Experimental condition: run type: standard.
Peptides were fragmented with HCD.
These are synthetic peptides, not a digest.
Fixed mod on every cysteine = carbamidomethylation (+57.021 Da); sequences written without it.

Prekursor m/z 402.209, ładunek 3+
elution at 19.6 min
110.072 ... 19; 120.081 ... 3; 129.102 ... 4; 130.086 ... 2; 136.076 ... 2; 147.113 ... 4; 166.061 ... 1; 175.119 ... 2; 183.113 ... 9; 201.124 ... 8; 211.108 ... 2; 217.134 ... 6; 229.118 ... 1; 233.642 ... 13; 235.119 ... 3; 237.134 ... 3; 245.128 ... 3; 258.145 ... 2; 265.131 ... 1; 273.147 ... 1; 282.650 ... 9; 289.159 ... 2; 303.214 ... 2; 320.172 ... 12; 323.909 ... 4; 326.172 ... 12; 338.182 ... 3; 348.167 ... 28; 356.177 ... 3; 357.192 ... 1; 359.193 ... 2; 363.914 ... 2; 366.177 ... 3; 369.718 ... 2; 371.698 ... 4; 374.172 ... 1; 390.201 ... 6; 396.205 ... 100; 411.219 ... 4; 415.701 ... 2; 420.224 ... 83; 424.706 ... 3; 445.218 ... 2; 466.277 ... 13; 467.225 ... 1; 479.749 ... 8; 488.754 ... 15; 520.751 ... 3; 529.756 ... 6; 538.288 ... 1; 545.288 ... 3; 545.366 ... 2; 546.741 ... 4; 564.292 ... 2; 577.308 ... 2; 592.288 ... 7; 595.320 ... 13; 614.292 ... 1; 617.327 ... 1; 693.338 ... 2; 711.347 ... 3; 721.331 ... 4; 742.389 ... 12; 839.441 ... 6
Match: EVHPFEYRK - 99%
Modifications: none; Molecular formula: C56H81N15O15; Matched intensity: 86%
Interpreted peaks: 147.113 y1, 303.214 y2, 466.277 y3, 233.642 y3^2, 595.320 y4, 742.389 y5, 371.698 y5^2, 839.441 y6, 420.224 y6^2, 488.754 y7^2, 326.172 y7^3, 538.288 y8^2, 359.193 y8^3, 229.118 b2, 366.177 b3, 529.756 b8^2, 129.102 y1-H2O, 130.086 y1-NH3, 577.308 y4-H2O, 289.159 y4-H2O^2, 411.219 y6-H2O^2, 479.749 y7-H2O^2, 211.108 b2-H2O, 348.167 b3-H2O, 445.218 b4-H2O, 592.288 b5-H2O, 721.331 b6-H2O, 520.751 b8-H2O^2, 201.124 a2, 338.182 a3, 396.205 precursor-H2O^3, 217.134 internal PF-CO, 235.119 internal HP, 237.134 internal VH, 245.128 internal PF, 320.172 internal YR, 374.172 internal PFE, 693.338 internal PFEYR, 110.072 immonium H, 120.081 immonium F, 136.076 immonium Y